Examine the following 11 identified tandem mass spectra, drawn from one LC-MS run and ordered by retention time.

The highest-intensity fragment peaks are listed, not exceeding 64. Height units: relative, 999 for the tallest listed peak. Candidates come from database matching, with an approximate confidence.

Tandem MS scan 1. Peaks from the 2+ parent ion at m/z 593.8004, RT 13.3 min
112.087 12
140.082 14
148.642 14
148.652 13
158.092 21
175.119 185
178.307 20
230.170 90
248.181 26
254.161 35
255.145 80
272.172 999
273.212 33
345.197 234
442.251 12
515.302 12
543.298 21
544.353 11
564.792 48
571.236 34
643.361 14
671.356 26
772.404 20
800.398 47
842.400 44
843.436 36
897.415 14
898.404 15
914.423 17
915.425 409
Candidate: [TMT6plex]-DPTQEDPR
Probability: 0.99
Fragment matches:
175.119: y1
272.172: y2
842.400: y7
345.197: b1
442.251: b2
543.298: b3
671.356: b4
800.398: b5
915.425: b6
158.092: y1-NH3
254.161: y2-H2O
255.145: y2-NH3
897.415: b6-H2O
898.404: b6-NH3
515.302: a3
643.361: a4
772.404: a5
571.236: internal-PTQED
112.087: imm(R-NH3)
230.170: intact tag

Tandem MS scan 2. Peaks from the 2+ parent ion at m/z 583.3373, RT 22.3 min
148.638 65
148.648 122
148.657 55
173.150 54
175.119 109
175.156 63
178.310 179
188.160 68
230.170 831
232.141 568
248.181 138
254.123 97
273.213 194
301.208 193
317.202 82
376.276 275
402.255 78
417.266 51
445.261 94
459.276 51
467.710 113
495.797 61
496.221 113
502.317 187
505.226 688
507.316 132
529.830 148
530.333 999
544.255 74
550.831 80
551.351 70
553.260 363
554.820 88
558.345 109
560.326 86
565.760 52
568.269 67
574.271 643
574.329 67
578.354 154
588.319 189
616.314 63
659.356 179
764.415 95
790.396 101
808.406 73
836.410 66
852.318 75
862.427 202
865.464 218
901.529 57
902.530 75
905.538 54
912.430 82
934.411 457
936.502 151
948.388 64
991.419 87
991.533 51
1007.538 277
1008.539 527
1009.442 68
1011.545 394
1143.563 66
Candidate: [TMT6plex]-ATGEAMK[TMT6plex]
Probability: 0.99
Fragment matches:
376.276: y1
507.316: y2
578.354: y3
764.415: y5
865.464: y6
301.208: b1
402.255: b2
459.276: b3
588.319: b4
659.356: b5
790.396: b6
273.213: a1
560.326: a4
574.329: precursor-H2O 2+
230.170: intact tag

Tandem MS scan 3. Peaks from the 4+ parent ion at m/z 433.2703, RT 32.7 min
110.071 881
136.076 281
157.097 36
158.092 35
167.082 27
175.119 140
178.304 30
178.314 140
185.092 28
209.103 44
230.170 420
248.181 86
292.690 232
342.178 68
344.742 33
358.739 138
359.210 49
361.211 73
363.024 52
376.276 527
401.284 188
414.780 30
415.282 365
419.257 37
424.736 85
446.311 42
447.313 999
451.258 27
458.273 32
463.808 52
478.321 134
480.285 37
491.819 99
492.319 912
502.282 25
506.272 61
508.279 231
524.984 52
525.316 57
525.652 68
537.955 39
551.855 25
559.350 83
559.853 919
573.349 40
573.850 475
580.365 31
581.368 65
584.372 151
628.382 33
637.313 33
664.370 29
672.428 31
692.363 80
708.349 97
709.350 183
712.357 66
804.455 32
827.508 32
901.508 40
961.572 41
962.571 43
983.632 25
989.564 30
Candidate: [TMT6plex]-EK[TMT6plex]LPGYHAK[TMT6plex]
Probability: 0.99
Fragment matches:
376.276: y1
447.313: y2
584.372: y3
292.690: y3 2+
804.455: y5
901.508: y6
451.258: y6 2+
359.210: b1
358.739: b2 2+
415.282: b3 2+
463.808: b4 2+
983.632: b5
492.319: b5 2+
573.850: b6 2+
209.103: internal-HA
110.071: imm(H)
136.076: imm(Y)
230.170: intact tag

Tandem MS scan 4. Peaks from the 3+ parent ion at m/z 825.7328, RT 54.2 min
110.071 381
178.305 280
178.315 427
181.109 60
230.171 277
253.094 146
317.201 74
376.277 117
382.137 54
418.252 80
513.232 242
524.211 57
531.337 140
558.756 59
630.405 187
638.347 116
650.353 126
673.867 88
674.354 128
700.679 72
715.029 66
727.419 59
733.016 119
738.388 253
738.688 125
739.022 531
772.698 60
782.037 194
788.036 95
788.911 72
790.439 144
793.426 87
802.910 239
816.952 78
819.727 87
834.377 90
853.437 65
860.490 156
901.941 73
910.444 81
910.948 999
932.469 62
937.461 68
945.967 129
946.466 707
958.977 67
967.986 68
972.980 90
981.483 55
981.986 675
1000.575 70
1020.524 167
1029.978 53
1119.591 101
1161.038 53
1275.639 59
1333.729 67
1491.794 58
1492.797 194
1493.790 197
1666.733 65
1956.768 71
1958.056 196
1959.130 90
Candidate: [TMT6plex]-EAEETK[TMT6plex]EAEETDAAHDEL
Probability: 0.90
Fragment matches:
513.232: y4
638.347: b7 2+
673.867: b8 2+
738.388: b9 2+
802.910: b10 2+
853.437: b11 2+
910.948: b12 2+
946.466: b13 2+
981.986: b14 2+
901.941: b12-H2O 2+
937.461: b13-H2O 2+
972.980: b14-H2O 2+
819.727: precursor-H2O 3+
253.094: internal-HD
382.137: internal-HDE
110.071: imm(H)
230.171: intact tag

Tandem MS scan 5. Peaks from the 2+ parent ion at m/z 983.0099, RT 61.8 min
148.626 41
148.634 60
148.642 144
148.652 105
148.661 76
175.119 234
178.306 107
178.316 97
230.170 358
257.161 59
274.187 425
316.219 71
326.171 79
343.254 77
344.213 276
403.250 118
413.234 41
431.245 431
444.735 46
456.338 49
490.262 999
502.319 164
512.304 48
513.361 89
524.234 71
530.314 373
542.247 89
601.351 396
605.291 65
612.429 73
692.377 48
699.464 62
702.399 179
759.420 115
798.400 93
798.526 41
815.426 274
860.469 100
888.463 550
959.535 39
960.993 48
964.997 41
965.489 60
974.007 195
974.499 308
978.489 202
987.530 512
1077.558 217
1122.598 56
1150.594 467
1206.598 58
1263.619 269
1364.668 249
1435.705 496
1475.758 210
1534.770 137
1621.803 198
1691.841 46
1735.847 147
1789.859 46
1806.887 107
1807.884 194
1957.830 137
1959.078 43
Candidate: [TMT6plex]-NSVATGEVYPLDSEVR
Probability: 0.99
Fragment matches:
175.119: y1
274.187: y2
490.262: y4
605.291: y5
815.426: y7
978.489: y8
1077.558: y9
1206.598: y10
1263.619: y11
1364.668: y12
1435.705: y13
1534.770: y14
1621.803: y15
344.213: b1
431.245: b2
530.314: b3
601.351: b4
702.399: b5
759.420: b6
888.463: b7
987.530: b8
1150.594: b9
1475.758: b12
1691.841: b14
257.161: y2-NH3
798.400: y7-NH3
413.234: b2-H2O
512.304: b3-H2O
316.219: a1
403.250: a2
502.319: a3
860.469: a7
959.535: a8
1122.598: a9
974.007: precursor-H2O 2+
974.499: precursor-NH3 2+
326.171: internal-PLD
542.247: internal-PLDSE
230.170: intact tag

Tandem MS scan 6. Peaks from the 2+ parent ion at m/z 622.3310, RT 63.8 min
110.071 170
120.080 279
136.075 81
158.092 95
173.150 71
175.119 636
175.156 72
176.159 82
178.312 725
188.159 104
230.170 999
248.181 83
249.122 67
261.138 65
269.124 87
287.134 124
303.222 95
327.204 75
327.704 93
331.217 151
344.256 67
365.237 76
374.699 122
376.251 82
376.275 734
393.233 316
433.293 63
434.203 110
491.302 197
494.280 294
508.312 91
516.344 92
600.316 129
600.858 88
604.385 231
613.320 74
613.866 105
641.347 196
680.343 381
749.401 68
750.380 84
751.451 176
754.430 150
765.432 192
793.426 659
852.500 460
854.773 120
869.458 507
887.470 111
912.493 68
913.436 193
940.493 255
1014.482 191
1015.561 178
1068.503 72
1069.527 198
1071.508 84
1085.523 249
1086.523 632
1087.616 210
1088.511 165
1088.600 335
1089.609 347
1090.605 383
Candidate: [TMT6plex]-TYEGLFER
Probability: 0.98
Fragment matches:
175.119: y1
750.380: y6
913.436: y7
331.217: b1
494.280: b2
680.343: b4
793.426: b5
940.493: b6
1069.527: b7
158.092: y1-NH3
287.134: y2-NH3
434.203: y3-NH3
303.222: a1
765.432: a5
613.320: precursor-H2O 2+
120.080: imm(F)
136.075: imm(Y)
230.170: intact tag

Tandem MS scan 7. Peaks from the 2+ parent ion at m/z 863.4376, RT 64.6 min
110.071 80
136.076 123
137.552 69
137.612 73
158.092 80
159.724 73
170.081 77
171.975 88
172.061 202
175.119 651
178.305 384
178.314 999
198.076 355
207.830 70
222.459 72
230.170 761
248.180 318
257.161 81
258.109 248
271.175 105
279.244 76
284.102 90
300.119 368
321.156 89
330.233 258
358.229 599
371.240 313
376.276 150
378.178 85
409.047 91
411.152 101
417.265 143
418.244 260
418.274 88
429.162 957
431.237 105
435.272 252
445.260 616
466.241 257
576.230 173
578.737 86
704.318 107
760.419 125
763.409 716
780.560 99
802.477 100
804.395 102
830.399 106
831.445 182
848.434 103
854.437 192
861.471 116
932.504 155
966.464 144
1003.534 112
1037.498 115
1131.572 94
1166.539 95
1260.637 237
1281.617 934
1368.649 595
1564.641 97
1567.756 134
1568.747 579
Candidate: [TMT6plex]-QSPFATAAQEAGYR
Probability: 0.90
Fragment matches:
175.119: y1
466.241: y4
966.464: y9
1037.498: y10
1281.617: y12
1368.649: y13
358.229: b1
445.260: b2
760.419: b5
861.471: b6
932.504: b7
1003.534: b8
1260.637: b10
158.092: y1-NH3
321.156: y2-NH3
378.178: y3-NH3
330.233: a1
417.265: a2
854.437: precursor-H2O 2+
258.109: internal-EAG
136.076: imm(Y)
230.170: intact tag

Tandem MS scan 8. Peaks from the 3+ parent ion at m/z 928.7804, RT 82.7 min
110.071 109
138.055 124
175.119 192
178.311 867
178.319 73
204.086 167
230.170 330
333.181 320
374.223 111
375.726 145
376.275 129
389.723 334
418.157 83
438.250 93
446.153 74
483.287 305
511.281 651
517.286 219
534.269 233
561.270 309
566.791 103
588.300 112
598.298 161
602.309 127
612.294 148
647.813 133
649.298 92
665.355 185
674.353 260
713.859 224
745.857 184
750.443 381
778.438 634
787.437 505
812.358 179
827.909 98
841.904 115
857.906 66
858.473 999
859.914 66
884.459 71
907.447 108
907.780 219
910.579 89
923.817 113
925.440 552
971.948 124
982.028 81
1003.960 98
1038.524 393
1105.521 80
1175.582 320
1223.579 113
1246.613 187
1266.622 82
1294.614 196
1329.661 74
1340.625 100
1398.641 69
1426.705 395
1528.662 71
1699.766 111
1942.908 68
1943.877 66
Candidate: [TMT6plex]-SGHPGLPMGC[Carbamidomethyl]APM[Oxidation]AHILYDEVMR
Probability: 0.99
Fragment matches:
175.119: y1
534.269: y4
649.298: y5
812.358: y6
925.440: y7
1038.524: y8
1175.582: y9
588.300: y9 2+
1246.613: y10
745.857: y12 2+
374.223: b2
511.281: b3
665.355: b5
333.181: b5 2+
778.438: b6
389.723: b6 2+
438.250: b7 2+
1223.579: b10
612.294: b10 2+
1294.614: b11
647.813: b11 2+
1329.661: y11-CH4SO
1426.705: y12-CH4SO
713.859: y12-CH4SO 2+
483.287: a3
750.443: a6
1266.622: a11
907.447: precursor-CH4SO 3+
446.153: internal-PMGC[Carbamidomethyl]
110.071: imm(H)
230.170: intact tag
907.780: precursor-CH4SO 3+ 13C

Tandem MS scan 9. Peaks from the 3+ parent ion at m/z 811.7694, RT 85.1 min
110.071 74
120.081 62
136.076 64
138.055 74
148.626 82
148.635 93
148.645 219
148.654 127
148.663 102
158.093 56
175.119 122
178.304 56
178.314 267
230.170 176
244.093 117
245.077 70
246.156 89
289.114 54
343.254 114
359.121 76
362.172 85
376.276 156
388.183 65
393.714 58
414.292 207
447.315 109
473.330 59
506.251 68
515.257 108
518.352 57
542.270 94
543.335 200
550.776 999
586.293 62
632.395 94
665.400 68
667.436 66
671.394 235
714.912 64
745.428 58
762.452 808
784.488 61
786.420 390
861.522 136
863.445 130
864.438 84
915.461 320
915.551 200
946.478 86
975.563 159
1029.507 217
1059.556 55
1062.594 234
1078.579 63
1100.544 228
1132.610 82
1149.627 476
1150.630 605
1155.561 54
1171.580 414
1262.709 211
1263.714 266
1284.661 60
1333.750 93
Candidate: [TMT6plex]-LAEQDENAAISSNVPYTIIR
Probability: 0.99
Fragment matches:
175.119: y1
665.400: y5
762.452: y6
861.522: y7
975.563: y8
1062.594: y9
1149.627: y10
1262.709: y11
1333.750: y12
343.254: b1
414.292: b2
543.335: b3
671.394: b4
786.420: b5
915.461: b6
1029.507: b7
1100.544: b8
1171.580: b9
1284.661: b10
158.093: y1-NH3
745.428: y6-NH3
1132.610: y10-NH3
244.093: internal-QD
245.077: internal-DE
289.114: internal-SSN
359.121: internal-DEN
362.172: internal-PYT
388.183: internal-SSNV
136.076: imm(Y)
230.170: intact tag
1150.630: y10 13C
1263.714: y11 13C

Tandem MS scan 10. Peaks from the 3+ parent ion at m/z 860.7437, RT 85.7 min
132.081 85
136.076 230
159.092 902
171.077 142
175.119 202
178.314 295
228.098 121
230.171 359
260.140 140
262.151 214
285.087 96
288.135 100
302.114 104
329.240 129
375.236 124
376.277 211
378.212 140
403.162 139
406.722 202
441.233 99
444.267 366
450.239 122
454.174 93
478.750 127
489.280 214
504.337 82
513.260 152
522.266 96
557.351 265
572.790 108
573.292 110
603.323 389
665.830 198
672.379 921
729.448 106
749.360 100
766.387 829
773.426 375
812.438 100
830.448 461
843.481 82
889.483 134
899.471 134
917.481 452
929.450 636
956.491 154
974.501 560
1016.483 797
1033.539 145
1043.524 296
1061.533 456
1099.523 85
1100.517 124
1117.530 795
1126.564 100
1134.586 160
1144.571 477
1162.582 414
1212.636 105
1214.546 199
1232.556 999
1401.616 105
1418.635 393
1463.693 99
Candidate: [TMT6plex]-VDLDTGSGSTWDTSYYNNLSR
Probability: 0.99
Fragment matches:
175.119: y1
262.151: y2
375.236: y3
489.280: y4
603.323: y5
766.387: y6
929.450: y7
1016.483: y8
1117.530: y9
1232.556: y10
1418.635: y11
329.240: b1
444.267: b2
557.351: b3
672.379: b4
773.426: b5
830.448: b6
917.481: b7
974.501: b8
1061.533: b9
1162.582: b10
1463.693: b12
749.360: y6-NH3
1099.523: y9-H2O
1214.546: y10-H2O
1401.616: y11-NH3
812.438: b6-H2O
899.471: b7-H2O
956.491: b8-H2O
1043.524: b9-H2O
1144.571: b10-H2O
889.483: a7
1033.539: a9
1134.586: a10
260.140: internal-TW-CO
288.135: internal-TW
302.114: internal-WD
403.162: internal-TWD
136.076: imm(Y)
159.092: imm(W)
230.171: intact tag

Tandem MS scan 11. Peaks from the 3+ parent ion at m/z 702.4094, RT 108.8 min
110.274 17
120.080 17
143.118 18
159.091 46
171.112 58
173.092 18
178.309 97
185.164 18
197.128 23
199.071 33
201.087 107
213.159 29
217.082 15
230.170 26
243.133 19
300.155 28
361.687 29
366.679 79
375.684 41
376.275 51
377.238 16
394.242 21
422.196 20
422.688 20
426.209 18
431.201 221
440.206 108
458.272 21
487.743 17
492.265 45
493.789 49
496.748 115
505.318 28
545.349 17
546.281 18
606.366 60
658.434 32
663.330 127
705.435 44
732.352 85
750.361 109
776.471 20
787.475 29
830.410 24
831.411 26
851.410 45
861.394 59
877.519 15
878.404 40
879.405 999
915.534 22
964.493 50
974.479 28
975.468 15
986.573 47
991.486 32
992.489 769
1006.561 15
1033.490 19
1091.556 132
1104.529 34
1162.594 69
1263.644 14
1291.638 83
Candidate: [TMT6plex]-TTLLEQALETAVTEK[TMT6plex]
Probability: 0.90
Fragment matches:
376.275: y1
505.318: y2
606.366: y3
705.435: y4
776.471: y5
877.519: y6
1006.561: y7
545.349: b3
658.434: b4
787.475: b5
915.534: b6
986.573: b7
230.170: intact tag

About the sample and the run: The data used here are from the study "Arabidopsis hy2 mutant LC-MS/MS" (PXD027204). The sample was taken from Arabidopsis thaliana. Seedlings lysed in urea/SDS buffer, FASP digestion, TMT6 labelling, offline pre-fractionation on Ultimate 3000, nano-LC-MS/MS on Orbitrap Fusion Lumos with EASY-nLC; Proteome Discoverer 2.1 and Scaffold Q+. For digestion, trypsin was used. Fragmentation: HCD; instrument: Orbitrap Fusion Lumos.